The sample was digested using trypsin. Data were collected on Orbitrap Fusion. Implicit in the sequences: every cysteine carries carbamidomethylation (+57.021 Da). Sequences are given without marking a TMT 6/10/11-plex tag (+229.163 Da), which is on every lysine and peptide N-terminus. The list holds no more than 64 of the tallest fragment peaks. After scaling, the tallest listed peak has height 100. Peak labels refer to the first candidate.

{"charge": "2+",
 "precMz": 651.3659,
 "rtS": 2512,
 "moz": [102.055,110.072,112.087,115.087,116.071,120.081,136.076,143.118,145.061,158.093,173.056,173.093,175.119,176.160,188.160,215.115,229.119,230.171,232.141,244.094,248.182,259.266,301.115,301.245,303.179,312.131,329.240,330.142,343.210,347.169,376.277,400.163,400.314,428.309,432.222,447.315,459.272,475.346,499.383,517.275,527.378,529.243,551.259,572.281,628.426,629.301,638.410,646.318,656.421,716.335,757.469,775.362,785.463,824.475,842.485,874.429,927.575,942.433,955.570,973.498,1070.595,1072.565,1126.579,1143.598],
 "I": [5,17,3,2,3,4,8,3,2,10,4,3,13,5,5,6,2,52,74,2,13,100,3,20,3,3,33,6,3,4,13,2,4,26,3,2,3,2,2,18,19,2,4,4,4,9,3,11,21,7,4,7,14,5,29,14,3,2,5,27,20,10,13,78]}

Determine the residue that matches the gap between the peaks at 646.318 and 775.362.
Observed 129.044, residue mass 129.043, matched to glutamate (E).

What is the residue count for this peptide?
It contains 10 residues.

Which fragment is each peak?
175.119 -> y(1), 232.141 -> y(2), 347.169 -> y(3), 517.275 -> y(5), 646.318 -> y(6), 775.362 -> y(7), 874.429 -> y(8), 973.498 -> y(9), 329.240 -> b(1), 428.309 -> b(2), 527.378 -> b(3), 656.421 -> b(4), 785.463 -> b(5), 842.485 -> b(6), 955.570 -> b(7), 1070.595 -> b(8), 158.093 -> y(1)-NH3, 215.115 -> y(2)-NH3, 330.142 -> y(3)-NH3, 638.410 -> b(4)-H2O, 824.475 -> b(6)-H2O, 301.245 -> a(1), 400.314 -> a(2), 499.383 -> a(3), 628.426 -> a(4), 757.469 -> a(5), 927.575 -> a(7), 145.061 -> int. N[Deamidated]G-CO, 173.056 -> int. N[Deamidated]G, 229.119 -> int. VE, 102.055 -> imm(E), 112.087 -> imm(R-NH3), 230.171 -> whole tag

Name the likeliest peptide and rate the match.
VVVEEGIN[Deamidated]GR 0.99

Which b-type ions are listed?
b1, b2, b3, b4, b5, b6, b7 and b8.

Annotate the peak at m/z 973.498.
The m/z 973.498 peak is y(9), meaning the last 9 residues (VVEEGINGR), charge 1+.